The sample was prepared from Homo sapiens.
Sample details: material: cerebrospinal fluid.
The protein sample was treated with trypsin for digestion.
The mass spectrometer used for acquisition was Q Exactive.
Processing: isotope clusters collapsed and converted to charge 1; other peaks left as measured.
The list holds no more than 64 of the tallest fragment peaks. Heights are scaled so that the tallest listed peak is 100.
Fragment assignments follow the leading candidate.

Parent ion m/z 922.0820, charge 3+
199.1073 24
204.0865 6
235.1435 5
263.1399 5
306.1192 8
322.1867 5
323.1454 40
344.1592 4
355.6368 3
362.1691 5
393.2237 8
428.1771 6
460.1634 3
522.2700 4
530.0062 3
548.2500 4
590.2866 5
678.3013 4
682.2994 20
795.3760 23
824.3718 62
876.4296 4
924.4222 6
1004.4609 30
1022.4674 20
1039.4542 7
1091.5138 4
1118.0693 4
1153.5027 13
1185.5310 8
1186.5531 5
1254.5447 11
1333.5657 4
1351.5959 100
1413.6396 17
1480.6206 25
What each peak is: 322.19 [y2+] | 393.22 [y3+] | 522.27 [y4+] | 682.30 [y5+] | 795.38 [y6+] | 924.42 [y7+] | 1039.45 [y8+] | 1153.50 [y9+] | 1254.54 [y10+] | 1351.60 [y11+] | 1480.62 [y12+] | 323.15 [b2+] | 548.25 [b4+] | 824.37 [b6+] | 1022.47 [b8+] | 1185.53 [b9+] | 1413.64 [b11+] | 1333.57 [y11-H2O+] | 306.12 [b2-NH3+] | 1004.46 [b8-H2O+] | 199.11 [int. PT] | 235.14 [int. YV-CO] | 263.14 [int. YV] | 344.16 [int. PTY-H2O] | 362.17 [int. PTY] | 428.18 [int. PTND] | 460.16 [int. TNDE]
Interpretation: (+57.02)-HQPQEFPTYVEPTNDEIC(+57.02)EAFR, 50% / H(+57.02)QPQEFPTYVEPTNDEIC(+57.02)EAFR, 20% / other, 30%
Positional isomers that this scan does not fully resolve.
Precursor neutral mass: 2763.224 Da